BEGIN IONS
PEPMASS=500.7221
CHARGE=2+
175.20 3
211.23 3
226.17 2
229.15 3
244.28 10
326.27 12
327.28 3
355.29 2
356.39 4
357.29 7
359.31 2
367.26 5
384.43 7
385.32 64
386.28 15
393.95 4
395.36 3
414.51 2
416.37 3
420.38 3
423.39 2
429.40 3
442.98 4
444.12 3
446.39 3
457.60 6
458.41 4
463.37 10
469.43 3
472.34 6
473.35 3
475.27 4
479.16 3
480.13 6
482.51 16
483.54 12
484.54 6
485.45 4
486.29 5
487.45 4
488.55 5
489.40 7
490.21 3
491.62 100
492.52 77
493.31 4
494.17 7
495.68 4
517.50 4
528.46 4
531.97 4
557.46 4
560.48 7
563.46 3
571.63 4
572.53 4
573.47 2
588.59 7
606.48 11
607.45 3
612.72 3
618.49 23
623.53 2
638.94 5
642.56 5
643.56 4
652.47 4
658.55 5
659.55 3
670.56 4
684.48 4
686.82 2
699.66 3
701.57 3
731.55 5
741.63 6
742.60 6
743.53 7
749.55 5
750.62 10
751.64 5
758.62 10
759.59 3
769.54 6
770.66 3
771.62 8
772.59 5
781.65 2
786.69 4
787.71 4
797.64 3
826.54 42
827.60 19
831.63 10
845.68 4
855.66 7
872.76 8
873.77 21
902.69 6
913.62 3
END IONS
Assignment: SSGYDAWSK
Confidence in the match: good, 95%
Other possibilities: none in contention
Modified residues: none; Molecular formula: C44H61N11O16; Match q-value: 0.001; Residues the ladder does not order: D5-A6, W7-K9
Marked peaks:
175.20,b2+
385.32,y6++
395.36,b4+
420.38,y3+
563.46,b6-H2O+
606.48,y5+
607.45,y5+ isotope
769.54,y6+
770.66,y6+ isotope
826.54,y7+
827.60,y7+ isotope
913.62,y8+

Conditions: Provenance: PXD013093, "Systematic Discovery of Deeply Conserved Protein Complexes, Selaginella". Derived from Selaginella moellendorffii. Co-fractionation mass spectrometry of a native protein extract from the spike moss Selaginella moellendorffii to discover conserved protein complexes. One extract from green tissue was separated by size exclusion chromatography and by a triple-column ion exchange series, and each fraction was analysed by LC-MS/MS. The sample: run type: fraction series; material: green tissue; extract: native protein extract, size exclusion chromatography; fraction: SEC fraction 20. The peptides result from digestion with trypsin. Source instrument: Orbitrap Fusion Lumos. Fragments were measured at unit resolution, so match them within 0.5 m/z.